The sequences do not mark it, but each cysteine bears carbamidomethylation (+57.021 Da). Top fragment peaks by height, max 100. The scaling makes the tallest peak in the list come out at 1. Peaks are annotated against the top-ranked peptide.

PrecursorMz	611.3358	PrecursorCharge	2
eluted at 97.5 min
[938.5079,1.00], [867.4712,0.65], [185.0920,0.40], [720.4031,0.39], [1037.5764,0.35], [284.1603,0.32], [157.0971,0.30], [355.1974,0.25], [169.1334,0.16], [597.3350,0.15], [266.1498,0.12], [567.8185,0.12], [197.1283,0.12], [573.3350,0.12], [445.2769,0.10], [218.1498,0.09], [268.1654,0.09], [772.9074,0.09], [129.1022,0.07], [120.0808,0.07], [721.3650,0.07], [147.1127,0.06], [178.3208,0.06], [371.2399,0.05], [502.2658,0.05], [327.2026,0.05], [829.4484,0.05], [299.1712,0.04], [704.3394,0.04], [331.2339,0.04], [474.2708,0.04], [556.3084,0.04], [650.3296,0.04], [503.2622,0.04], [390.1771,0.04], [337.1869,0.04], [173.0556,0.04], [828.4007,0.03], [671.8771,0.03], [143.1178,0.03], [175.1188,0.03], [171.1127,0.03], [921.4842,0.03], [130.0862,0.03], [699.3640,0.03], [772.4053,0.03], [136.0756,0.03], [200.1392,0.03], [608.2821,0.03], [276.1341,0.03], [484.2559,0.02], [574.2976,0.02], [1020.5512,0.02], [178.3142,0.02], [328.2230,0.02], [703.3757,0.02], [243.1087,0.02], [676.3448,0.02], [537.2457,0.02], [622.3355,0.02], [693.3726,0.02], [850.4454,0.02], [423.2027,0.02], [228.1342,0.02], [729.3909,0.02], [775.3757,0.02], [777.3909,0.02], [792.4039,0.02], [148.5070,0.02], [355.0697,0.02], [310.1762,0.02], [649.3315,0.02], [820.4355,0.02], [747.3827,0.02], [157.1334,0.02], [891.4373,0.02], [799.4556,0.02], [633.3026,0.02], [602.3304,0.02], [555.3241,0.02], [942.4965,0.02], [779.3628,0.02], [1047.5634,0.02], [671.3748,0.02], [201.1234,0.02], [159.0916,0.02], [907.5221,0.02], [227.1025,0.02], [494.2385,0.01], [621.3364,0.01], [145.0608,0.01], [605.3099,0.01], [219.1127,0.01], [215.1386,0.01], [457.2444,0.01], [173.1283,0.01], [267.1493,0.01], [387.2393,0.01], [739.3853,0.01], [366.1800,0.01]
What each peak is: [(120.0808, "immonium F"), (129.1022, "y1-H2O"), (130.0862, "y1-NH3"), (143.1178, "VA-CO internal"), (147.1127, "y1"), (157.0971, "a2"), (169.1334, "PV-CO internal"), (171.1127, "VA internal"), (185.0920, "b2"), (197.1283, "PV internal"), (200.1392, "y2-H2O"), (201.1234, "y2-NH3"), (218.1498, "y2"), (219.1127, "AF internal"), (228.1342, "NL internal"), (243.1087, "QN internal"), (266.1498, "b3-H2O"), (268.1654, "PVA internal"), (276.1341, "FQ internal"), (284.1603, "b3"), (299.1712, "NLA internal"), (327.2026, "a4"), (331.2339, "y3"), (337.1869, "b4-H2O"), (355.1974, "b4"), (366.1800, "AFF internal"), (390.1771, "FQN internal"), (423.2027, "FFQ internal"), (445.2769, "y4"), (474.2708, "a5"), (484.2559, "b5-H2O"), (494.2385, "AFFQ internal"), (502.2658, "b5"), (503.2622, "FQNL internal"), (537.2457, "FFQN internal"), (556.3084, "y5-NH3"), (567.8185, "y10^2+"), (573.3350, "y5"), (602.3304, "precursor-H2O^2+"), (621.3364, "a6"), (649.3315, "b6"), (703.3757, "y6-NH3"), (720.4031, "y6"), (777.3909, "b7"), (850.4454, "y7-NH3"), (867.4712, "y7"), (891.4373, "b8"), (921.4842, "y8-NH3"), (938.5079, "y8"), (1020.5512, "y9-NH3"), (1037.5764, "y9")]
Peptide: SPVAFFQNLAK
Est. probability: 0.99
Other contenders: none close
Precursor error: +1.4 ppm; Explained intensity: 80%; Cleavages seen: 10 of 10; Precursor neutral mass: 1220.657 Da

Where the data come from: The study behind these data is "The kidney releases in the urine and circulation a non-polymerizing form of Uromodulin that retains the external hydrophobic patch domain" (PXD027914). Experimental condition: organism: Homo sapiens; method: Orbitrap Fusion Lumos, trypsin digest, EThcD. Digestion was done with trypsin. Fragmentation type: HCD.